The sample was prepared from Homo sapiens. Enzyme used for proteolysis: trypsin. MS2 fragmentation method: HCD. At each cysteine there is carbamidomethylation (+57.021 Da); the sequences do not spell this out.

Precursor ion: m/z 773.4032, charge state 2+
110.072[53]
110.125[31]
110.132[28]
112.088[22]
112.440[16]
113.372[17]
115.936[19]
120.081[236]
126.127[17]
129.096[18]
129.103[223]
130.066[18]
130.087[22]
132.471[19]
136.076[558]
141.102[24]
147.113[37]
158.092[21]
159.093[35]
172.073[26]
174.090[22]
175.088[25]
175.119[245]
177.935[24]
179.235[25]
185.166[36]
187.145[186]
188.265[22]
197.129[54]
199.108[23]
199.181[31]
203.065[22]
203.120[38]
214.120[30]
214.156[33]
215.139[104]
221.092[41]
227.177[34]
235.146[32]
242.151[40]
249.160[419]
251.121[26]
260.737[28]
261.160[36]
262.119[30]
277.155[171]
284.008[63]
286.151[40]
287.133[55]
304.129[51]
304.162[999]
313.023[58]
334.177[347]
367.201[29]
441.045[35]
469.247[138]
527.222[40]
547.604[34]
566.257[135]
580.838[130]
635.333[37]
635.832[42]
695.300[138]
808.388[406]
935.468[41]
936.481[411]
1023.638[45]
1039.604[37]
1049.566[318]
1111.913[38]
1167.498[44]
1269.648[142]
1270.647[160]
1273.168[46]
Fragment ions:
- 175.119: y1 +R
- 304.162: y2 +E
- 566.257: y4 +FD
- 695.300: y5 +E
- 808.388: y6 +I
- 936.481: y7 +K
- 1049.566: y8 +L
- 1269.648: y10 +GY
- 635.333: y10^2
- 277.155: b2 +YL
- 334.177: b3 +G
- 158.092: y1-NH3
- 286.151: y2-H2O
- 287.133: y2-NH3
- 249.160: a2
- 221.092: int. GY
- 112.088: imm R-NH3
- 120.081: imm F
- 136.076: imm Y
- 635.832: y10^2 13C
- 1270.647: y10 13C
Top hit: YLGYLKIEFDER [confident]
Mass error: +2.8 ppm; Intensity explained: 68%; Bond coverage: 9 of 11; Precursor neutral mass: 1544.792 Da